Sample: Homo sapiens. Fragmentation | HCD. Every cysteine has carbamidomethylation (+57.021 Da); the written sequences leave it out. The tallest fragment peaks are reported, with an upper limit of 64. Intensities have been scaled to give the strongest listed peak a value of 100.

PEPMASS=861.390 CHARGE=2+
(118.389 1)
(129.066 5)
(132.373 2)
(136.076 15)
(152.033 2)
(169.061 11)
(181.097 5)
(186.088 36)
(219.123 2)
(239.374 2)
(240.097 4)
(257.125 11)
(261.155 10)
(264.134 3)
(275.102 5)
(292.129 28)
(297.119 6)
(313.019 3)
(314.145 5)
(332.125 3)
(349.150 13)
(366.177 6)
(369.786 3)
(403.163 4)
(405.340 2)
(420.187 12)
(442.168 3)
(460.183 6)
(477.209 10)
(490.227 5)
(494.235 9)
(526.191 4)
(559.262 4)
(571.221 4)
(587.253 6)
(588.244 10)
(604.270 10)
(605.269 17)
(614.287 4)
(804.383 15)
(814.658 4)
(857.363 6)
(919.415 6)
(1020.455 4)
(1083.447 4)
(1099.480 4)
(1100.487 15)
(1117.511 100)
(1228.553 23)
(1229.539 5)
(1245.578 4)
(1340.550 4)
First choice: GQYQQPTDSLNNDNK (prob. 0.99)
Mods: none
Chemical formula: C70H108N22O29
Calculated monoisotopic mass: 1720.7653 Da
Backbone bonds with an ion: 10 of 14
Taxon: Homo sapiens
Observed mass: 1720.765 Da
Peak annotations:
(118.389 1) none
(129.066 5) none
(132.373 2) none
(136.076 15) imm. Y
(152.033 2) none
(169.061 11) b(2)-NH3
(181.097 5) none
(186.088 36) b(2)
(219.123 2) none
(239.374 2) none
(240.097 4) none
(257.125 11) int(QQ)
(261.155 10) y(2)
(264.134 3) int(QY-CO)
(275.102 5) none
(292.129 28) int(QY)
(297.119 6) none
(313.019 3) none
(314.145 5) none
(332.125 3) b(3)-NH3
(349.150 13) b(3)
(366.177 6) none
(369.786 3) none
(403.163 4) none
(405.340 2) none
(420.187 12) int(QYQ)
(442.168 3) none
(460.183 6) b(4)-NH3
(477.209 10) b(4)
(490.227 5) y(4)
(494.235 9) none
(526.191 4) none
(559.262 4) y(10)++
(571.221 4) none
(587.253 6) b(5)-H2O
(588.244 10) b(5)-NH3
(604.270 10) y(5)
(605.269 17) b(5)
(614.287 4) y(11)-H2O++
(804.383 15) y(7)
(814.658 4) none
(857.363 6) none
(919.415 6) y(8)
(1020.455 4) y(9)
(1083.447 4) none
(1099.480 4) none
(1100.487 15) b(10)-H2O
(1117.511 100) y(10)
(1228.553 23) y(11)-NH3
(1229.539 5) none
(1245.578 4) y(11)
(1340.550 4) none